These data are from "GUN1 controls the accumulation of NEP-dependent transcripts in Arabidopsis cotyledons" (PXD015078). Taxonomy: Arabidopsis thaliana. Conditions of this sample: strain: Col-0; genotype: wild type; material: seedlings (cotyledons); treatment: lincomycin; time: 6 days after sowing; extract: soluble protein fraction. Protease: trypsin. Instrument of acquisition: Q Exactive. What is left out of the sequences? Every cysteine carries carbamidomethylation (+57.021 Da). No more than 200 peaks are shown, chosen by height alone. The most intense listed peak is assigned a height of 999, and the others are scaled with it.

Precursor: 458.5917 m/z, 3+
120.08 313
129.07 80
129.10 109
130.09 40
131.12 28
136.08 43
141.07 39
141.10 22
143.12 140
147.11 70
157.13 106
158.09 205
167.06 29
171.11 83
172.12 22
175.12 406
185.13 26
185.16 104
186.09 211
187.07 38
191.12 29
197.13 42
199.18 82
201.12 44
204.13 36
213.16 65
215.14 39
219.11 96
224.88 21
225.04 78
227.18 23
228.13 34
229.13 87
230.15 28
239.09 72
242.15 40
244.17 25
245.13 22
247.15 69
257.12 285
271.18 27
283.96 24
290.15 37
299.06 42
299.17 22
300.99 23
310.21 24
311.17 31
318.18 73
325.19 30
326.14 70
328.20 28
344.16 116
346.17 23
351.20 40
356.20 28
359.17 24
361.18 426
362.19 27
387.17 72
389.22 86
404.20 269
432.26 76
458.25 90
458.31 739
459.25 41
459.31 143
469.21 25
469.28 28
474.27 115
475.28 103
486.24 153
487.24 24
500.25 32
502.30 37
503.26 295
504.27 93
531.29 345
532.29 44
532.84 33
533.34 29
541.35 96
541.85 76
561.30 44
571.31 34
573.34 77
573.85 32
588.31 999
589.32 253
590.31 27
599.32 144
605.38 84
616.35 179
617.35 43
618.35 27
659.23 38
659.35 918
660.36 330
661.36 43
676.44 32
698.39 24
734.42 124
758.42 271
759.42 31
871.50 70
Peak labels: y6 (588.31) | y7 (659.35) | y3 (361.18) | y1 (175.12) | y5 (531.29) | y7 13C (660.36) | Imm-F (120.08) | b5 (503.26) | b3 (257.12) | y8 (758.42) | b4 (404.20) | y6 13C (589.32) | b2 (186.09) | a2 (158.09) | b6 (616.35) | b5-NH3 (486.24) | b6-NH3 (599.32) | int VA-CO (143.12) | y3-NH3 (344.16) | y4 (474.27) | int VL-CO (185.16) | int AF (219.11) | b5 13C (504.27) | a3 (229.13) | int AAFV (389.22) | int VA (171.11) | int AG (129.07) | int AFV (318.18) | b4-NH3 (387.17) | y9 (871.50) | int FV (247.15) | int VL (213.16) | y5 13C (532.29) | b6 13C (617.35) | y7 13C2 (661.36) | int GE (187.07) | int AAF (290.15) | int VAG (228.13) | int AF-CO (191.12) | y3 13C (362.19) | b6 13C2 (618.35) | b7-NH3 (698.39) | int AGGL (299.17) | int VA 13C (172.12)
Best match: NAAFVLVAGGLGER
Certainty: 99%
Close rivals: none in contention
Monoisotopic mass: 1372.7463 Da
Intensity explained: 68%
Bonds covered: 11 of 13
Measured neutral mass: 1372.753 Da